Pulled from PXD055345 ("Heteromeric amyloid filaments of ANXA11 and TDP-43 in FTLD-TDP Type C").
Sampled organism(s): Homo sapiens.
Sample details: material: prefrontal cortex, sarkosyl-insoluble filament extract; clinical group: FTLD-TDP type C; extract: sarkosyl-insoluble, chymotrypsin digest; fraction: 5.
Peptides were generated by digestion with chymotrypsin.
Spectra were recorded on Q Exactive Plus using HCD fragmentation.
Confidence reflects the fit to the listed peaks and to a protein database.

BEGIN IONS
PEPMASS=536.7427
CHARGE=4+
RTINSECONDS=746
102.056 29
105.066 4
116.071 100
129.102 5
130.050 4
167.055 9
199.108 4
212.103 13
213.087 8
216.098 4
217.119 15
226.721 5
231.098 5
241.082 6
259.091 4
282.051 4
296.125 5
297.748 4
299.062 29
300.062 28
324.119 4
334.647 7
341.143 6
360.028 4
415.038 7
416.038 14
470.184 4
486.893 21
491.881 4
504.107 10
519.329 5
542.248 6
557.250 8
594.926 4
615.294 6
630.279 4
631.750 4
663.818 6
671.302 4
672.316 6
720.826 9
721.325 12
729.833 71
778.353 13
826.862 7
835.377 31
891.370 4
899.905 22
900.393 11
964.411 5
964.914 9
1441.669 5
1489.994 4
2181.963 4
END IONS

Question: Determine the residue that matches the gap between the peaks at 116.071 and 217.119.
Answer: A gap of 101.048 fits threonine (T), residue mass 101.048.

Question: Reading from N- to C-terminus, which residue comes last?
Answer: That is proline (P).

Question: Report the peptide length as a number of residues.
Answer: Length: 19 residues.

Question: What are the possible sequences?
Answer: SQDNRKKEQDGGDPNEETP (99%)

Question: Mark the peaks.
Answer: immonium E at 102.056, y1 at 116.071, y2-H2O at 199.108, PN internal at 212.103, DP internal at 213.087, b2 at 216.098, y2 at 217.119, ET internal at 231.098, EE-H2O internal at 241.082, EE internal at 259.091, PNE internal at 341.143, PNEE internal at 470.184, b13+++ at 486.893, b15+++ at 557.250, b10++ at 615.294, b12-NH3++ at 663.818, b12++ at 672.316, b13-H2O++ at 720.826, b13-NH3++ at 721.325, b13++ at 729.833, b14++ at 778.353, b15-NH3++ at 826.862, b15++ at 835.377, b16++ at 899.905, b17++ at 964.411, y17++ at 964.914

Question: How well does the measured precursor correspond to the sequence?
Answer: Referenced to the computed m/z of 536.7426, the error is +0.1 ppm.

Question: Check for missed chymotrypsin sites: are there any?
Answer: There are none.